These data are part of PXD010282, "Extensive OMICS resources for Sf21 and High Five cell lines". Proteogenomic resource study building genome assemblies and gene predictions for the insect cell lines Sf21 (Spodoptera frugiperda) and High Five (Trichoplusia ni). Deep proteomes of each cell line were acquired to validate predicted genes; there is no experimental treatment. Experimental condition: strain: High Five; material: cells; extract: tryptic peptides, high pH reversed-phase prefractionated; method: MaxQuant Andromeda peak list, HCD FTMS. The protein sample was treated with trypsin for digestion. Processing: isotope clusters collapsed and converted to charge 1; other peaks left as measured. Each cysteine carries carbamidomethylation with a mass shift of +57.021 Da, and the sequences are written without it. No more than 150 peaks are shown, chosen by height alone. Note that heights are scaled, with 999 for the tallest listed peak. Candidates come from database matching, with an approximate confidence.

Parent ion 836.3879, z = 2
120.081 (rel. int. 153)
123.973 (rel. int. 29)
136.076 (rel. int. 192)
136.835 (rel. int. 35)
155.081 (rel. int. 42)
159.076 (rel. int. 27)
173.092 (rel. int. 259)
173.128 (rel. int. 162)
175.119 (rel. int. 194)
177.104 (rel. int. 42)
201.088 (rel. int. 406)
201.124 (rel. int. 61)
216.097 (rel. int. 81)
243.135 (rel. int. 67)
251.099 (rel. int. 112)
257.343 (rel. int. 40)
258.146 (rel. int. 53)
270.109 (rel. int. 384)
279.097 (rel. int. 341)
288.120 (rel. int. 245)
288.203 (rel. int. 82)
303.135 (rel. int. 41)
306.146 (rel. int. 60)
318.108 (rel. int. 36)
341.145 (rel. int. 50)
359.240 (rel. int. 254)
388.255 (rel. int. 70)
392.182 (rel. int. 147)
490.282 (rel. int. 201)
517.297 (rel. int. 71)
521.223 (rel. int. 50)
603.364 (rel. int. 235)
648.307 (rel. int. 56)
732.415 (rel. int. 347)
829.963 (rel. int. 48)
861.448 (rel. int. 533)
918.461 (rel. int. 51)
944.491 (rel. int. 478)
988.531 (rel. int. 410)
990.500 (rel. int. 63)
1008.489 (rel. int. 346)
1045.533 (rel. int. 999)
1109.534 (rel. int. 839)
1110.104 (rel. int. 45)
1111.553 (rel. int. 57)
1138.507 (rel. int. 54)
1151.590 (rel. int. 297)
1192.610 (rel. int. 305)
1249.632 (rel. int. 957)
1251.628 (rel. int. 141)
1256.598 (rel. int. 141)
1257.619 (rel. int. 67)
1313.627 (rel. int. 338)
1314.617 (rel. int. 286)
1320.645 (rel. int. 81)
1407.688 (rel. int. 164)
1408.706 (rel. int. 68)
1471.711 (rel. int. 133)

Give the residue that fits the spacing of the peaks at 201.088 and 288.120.
The spacing of 87.032 matches serine (S), whose residue mass is 87.032.

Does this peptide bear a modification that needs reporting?
Yes: oxidation on M8.

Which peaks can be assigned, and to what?
175.119 [y1] | 288.203 [y2] | 359.240 [y3] | 490.282 [y4] | 603.364 [y5] | 732.415 [y6] | 861.448 [y7] | 1008.489 [y8] | 1109.534 [y9] | 1256.598 [y10] | 1313.627 [y11] | 1471.711 [y13] | 201.088 [b2] | 288.120 [b3] | 944.491 [y8-CH4SO] | 1045.533 [y9-CH4SO] | 1192.610 [y10-CH4SO] | 1249.632 [y11-CH4SO] | 648.307 [y11-H2O++] | 1407.688 [y13-CH4SO] | 270.109 [b3-H2O] | 341.145 [b4-H2O] | 173.092 [a2] | 159.076 [int(SA)] | 216.097 [int(SAG)] | 243.135 [int(EL)] | 306.146 [int(GFT)] | 120.081 [immonium F]

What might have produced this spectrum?
- AESAGFTM[+15.9949]EELMALR	firm

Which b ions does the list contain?
b2 and b3.

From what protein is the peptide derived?
Alpha-2-macroglobulin receptor-associated protein (LOC113496681, A0A7E5VTW7, Trichoplusia ni), residues 156 to 170.

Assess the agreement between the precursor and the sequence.
The theoretical m/z is 836.3895, which gives an error of -1.9 ppm.